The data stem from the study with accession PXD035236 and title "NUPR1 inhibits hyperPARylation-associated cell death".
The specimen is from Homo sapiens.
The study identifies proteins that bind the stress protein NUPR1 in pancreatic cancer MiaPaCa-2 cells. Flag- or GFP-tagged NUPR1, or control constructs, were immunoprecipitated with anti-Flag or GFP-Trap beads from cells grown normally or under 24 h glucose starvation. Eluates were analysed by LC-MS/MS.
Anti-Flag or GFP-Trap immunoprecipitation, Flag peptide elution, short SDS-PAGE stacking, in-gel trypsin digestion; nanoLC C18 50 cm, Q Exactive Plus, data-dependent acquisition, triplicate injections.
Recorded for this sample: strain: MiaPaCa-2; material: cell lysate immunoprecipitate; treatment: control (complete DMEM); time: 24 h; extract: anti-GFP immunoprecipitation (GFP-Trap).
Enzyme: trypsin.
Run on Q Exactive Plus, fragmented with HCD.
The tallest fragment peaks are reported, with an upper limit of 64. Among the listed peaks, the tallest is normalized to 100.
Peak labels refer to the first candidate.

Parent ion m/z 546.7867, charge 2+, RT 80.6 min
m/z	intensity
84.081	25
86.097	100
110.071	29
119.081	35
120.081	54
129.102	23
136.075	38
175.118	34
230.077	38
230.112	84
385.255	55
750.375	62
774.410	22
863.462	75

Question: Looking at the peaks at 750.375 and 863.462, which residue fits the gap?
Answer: Gap 113.087: leucine or isoleucine (L/I), residue mass 113.084.

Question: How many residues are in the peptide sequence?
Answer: It has 9 residues.

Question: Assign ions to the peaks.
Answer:
86.097 → immonium L/I
230.112 → b2
863.462 → y7
750.375 → y6
385.255 → y3
136.075 → immonium Y
175.118 → y1

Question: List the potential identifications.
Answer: TQIYSDPLR
How sure: high

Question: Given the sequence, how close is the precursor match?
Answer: Theory gives m/z 546.7878; the error is then -2.1 ppm.

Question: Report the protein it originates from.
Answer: Dedicator of cytokinesis protein 11 (DOCK11, Q5JSL3), residues 54 to 62.